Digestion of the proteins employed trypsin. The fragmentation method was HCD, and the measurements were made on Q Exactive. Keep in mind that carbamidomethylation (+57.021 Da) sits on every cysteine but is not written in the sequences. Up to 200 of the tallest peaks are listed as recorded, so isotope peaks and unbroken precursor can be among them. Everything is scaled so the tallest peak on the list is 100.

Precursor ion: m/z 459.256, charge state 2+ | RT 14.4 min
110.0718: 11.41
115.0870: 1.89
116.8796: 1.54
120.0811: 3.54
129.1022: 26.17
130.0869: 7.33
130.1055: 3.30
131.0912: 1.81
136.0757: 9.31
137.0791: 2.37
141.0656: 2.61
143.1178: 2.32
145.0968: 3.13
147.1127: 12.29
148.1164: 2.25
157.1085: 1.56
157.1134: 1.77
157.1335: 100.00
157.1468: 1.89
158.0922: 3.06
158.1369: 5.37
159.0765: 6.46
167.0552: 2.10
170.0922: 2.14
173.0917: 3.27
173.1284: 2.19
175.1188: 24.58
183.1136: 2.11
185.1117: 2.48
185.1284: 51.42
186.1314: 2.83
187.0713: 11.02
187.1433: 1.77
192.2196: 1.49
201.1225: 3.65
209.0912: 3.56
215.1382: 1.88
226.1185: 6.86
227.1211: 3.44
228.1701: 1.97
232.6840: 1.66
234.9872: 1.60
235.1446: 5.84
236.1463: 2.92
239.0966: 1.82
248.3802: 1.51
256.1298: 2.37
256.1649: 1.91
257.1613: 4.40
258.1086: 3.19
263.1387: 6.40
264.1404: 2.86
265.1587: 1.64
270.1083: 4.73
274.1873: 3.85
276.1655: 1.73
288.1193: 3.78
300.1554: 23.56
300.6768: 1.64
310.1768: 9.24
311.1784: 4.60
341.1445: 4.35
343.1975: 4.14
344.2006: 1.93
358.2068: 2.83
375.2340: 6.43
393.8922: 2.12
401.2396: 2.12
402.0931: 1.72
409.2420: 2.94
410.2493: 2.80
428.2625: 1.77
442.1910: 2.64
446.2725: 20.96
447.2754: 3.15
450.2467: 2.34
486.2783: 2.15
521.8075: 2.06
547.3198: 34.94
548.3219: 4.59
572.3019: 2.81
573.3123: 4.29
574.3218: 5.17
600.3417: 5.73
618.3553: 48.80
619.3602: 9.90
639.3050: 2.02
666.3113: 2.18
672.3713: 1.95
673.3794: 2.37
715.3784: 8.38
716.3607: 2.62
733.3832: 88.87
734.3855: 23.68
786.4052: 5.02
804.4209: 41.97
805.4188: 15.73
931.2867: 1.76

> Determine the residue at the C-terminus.
R, that is, arginine.

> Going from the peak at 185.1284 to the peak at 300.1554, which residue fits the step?
Gap of 115.0270 observed, consistent with residue mass 115.0269 for aspartate (D).

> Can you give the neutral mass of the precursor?
A neutral mass of 916.497 Da follows from (m/z − 1.00728) × 2.

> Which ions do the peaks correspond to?
145.0968 int(AT-CO), 157.1085 y1-H2O, 157.1335 a2, 158.0922 y1-NH3, 158.1369 a2 M+1, 159.0765 int(AD-CO), 173.0917 int(AT), 173.1284 int(TV-CO), 175.1188 y1, 183.1136 int(TV-H2O), 185.1284 b2, 186.1314 b2 M+1, 187.0713 int(AD), 201.1225 int(TV), 257.1613 y2-NH3, 258.1086 int(ADA), 265.1587 y5-H2O 2+, 270.1083 int(DAT-H2O), 274.1873 y2, 288.1193 int(DAT), 300.1554 b3, 300.6768 y6-H2O 2+, 358.2068 y3-NH3, 375.2340 y3, 428.2625 y4-H2O, 446.2725 y4, 447.2754 y4 M+1, 450.2467 prec-H2O 2+, 547.3198 y5, 548.3219 y5 M+1, 600.3417 y6-H2O, 618.3553 y6, 619.3602 y6 M+1, 715.3784 y7-H2O, 716.3607 y7-NH3, 733.3832 y7, 734.3855 y7 M+1, 786.4052 y8-H2O, 804.4209 y8, 805.4188 y8 M+1

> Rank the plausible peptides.
LADATATVR (confidence 0.99)

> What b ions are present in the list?
b2 and b3.